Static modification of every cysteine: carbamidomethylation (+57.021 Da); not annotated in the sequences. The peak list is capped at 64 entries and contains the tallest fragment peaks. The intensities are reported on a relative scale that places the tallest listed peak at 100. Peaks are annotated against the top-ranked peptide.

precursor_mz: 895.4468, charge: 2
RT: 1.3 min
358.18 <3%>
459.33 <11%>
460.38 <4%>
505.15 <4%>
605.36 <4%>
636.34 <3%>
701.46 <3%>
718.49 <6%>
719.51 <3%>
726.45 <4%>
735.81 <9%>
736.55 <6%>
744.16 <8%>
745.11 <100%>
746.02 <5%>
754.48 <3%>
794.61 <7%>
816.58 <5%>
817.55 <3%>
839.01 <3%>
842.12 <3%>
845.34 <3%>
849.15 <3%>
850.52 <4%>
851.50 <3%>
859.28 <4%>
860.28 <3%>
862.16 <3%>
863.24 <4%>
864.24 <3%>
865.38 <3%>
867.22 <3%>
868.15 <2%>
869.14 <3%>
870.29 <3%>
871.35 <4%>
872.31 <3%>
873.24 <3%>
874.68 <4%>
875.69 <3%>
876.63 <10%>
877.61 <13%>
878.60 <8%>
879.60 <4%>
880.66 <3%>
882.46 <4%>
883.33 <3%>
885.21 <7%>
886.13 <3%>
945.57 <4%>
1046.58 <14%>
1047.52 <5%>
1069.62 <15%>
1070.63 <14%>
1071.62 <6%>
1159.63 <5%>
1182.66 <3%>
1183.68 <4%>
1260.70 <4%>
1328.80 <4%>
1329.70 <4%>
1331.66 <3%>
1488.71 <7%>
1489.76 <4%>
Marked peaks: 459.33 (y4), 701.46 (y6 +EI), 816.58 (y7 +D), 945.57 (y8 +E), 1046.58 (y9 +T), 1159.63 (y10 +L), 1260.70 (y11 +T), 1488.71 (y13 +PM), 745.11 (y13^2), 1331.66 (b12), 735.81 (y13-H2O^2), 726.45 (b7-H2O), 460.38 (y4 M+1), 817.55 (y7 M+1), 1047.52 (y9 M+1), 1489.76 (y13 M+1)
Interpretation: DSVPMTLTEDEIAQLK
Conf.: 99%
Error: -1.4 ppm; Backbone bonds with an ion: 8 of 15; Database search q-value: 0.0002; Order taken from the database: D1-V3, P4-M5, E11-I12, A13-K16

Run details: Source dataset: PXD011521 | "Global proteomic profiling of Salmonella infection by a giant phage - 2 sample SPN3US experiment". The protease here was trypsin. The spectra were recorded on LTQ Orbitrap Velos. The fragment scans are low resolution (about ±0.5 m/z).